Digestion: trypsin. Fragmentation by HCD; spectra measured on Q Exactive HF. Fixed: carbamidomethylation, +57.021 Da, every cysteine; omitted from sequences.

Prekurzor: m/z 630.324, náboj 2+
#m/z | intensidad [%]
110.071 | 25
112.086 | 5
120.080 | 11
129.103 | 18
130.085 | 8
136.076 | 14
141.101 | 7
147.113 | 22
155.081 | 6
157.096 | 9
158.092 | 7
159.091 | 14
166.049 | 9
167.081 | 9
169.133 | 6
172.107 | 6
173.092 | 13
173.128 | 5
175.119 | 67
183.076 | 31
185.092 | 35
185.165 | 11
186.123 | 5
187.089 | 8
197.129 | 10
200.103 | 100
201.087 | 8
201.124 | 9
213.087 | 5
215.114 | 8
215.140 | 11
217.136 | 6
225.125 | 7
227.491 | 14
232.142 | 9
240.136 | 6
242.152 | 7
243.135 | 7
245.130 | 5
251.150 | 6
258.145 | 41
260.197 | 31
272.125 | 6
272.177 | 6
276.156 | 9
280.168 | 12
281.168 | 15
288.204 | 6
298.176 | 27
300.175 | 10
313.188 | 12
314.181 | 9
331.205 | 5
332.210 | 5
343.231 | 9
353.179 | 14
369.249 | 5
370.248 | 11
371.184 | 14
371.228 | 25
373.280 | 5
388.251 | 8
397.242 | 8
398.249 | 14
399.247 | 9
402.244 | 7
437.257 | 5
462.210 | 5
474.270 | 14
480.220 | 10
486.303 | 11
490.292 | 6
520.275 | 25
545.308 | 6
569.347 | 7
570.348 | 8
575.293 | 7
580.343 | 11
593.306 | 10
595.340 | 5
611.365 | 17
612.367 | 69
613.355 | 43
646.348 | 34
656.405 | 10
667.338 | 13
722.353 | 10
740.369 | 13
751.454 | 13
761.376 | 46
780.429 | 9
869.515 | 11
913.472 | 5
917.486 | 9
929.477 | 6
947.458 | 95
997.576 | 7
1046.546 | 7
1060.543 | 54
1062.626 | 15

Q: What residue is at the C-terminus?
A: Lysine, written K.

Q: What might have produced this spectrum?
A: EAAAHLFPFEK
Probability: 0.99

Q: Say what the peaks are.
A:
| m/z | ion |
|---|---|
| 110.07 | immonium H |
| 120.08 | immonium F |
| 129.10 | y1-H2O |
| 130.09 | y1-NH3 |
| 147.11 | y1 |
| 173.09 | a2 |
| 183.08 | b2-H2O |
| 201.09 | b2 |
| 258.15 | y2-H2O |
| 272.13 | b3 |
| 276.16 | y2 |
| 462.21 | b5-H2O |
| 480.22 | b5 |
| 520.28 | y4 |
| 575.29 | b6-H2O |
| 593.31 | b6 |
| 667.34 | y5 |
| 722.35 | b7-H2O |
| 740.37 | b7 |
| 780.43 | y6 |
| 917.49 | y7 |
Another precursor seems to contribute: AQIWDTAGLER (2+, m/z 630.32): y1 175.12, b2 200.10, b3 313.19, y4 474.27, y5 545.31, y6 646.35, y7 761.38, y8 947.46, y9 1060.54